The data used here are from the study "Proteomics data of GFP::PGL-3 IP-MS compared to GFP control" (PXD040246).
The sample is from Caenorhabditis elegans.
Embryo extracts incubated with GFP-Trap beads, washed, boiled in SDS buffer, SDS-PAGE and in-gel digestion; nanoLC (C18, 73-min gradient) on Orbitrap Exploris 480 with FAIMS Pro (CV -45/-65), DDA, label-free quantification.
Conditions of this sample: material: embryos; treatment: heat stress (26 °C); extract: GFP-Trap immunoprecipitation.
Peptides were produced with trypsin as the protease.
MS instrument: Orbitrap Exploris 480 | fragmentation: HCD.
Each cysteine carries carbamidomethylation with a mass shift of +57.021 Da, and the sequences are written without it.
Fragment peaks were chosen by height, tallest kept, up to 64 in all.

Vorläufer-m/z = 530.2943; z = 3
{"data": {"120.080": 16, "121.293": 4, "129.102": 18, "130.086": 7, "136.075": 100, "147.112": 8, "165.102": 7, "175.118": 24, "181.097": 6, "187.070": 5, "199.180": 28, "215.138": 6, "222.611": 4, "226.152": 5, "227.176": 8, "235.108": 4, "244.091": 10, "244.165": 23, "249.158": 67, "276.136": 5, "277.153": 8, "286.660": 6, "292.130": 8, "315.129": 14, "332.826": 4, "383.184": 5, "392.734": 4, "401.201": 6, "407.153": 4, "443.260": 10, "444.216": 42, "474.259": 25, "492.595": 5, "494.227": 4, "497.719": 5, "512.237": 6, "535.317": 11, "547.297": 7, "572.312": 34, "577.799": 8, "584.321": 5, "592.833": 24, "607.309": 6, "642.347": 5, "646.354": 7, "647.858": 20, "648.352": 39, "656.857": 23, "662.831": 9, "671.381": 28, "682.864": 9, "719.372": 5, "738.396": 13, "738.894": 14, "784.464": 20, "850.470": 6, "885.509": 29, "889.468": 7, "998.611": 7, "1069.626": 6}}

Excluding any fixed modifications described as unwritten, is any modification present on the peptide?
The answer is no.

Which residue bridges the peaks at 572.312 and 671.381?
The two peaks differ by 99.069; this matches valine (V), residue mass 99.068.

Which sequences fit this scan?
LYQDALTLVKPGDR, 99%

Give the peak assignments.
[(136.075, "Imm-Y"), (175.118, "y1"), (187.070, "int DA"), (215.138, "int LT"), (222.611, "y4^2+"), (226.152, "int KP"), (244.091, "int QD"), (249.158, "a2"), (277.153, "b2"), (286.660, "y5^2+"), (292.130, "int YQ"), (315.129, "int QDA"), (392.734, "y7^2+"), (401.201, "int DALT"), (407.153, "int YQD"), (443.260, "y8^2+"), (444.216, "y4"), (492.595, "y13^3+"), (535.317, "y10^2+"), (572.312, "y5"), (584.321, "y11-17^2+"), (592.833, "y11^2+"), (647.858, "y12-18^2+"), (648.352, "y12-17^2+"), (656.857, "y12^2+"), (671.381, "y6"), (738.396, "y13^2+"), (738.894, "y13^2+ M+1"), (784.464, "y7"), (885.509, "y8"), (1069.626, "y10")]